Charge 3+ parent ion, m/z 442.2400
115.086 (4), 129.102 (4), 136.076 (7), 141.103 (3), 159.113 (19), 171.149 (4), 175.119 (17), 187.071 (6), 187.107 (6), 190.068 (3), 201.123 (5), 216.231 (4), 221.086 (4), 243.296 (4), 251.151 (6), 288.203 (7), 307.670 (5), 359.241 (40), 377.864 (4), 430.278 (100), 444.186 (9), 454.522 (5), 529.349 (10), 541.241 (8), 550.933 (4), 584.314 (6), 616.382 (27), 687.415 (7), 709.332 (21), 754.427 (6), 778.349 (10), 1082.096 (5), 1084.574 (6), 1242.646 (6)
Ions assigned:
y1 175.12
y2 288.20
y3 359.24
y4 430.28
y5 529.35
y6 616.38
y7 687.42
b4 444.19
b5 541.24
b7 709.33
b8-H2O 778.35
internal-SV-CO 159.11
internal-SV 187.11
Leading candidate: DDRGPPASVAALR - 0.90
Modifications: none; Formula: C55H93N19O19; Precursor error: +6.5 ppm; Matched intensity: 73%; Bonds covered: 9 of 12; Taxon: Homo sapiens

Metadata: Organism(s): Homo sapiens. The proteins were cleaved with trypsin. MS/MS fragmentation: HCD.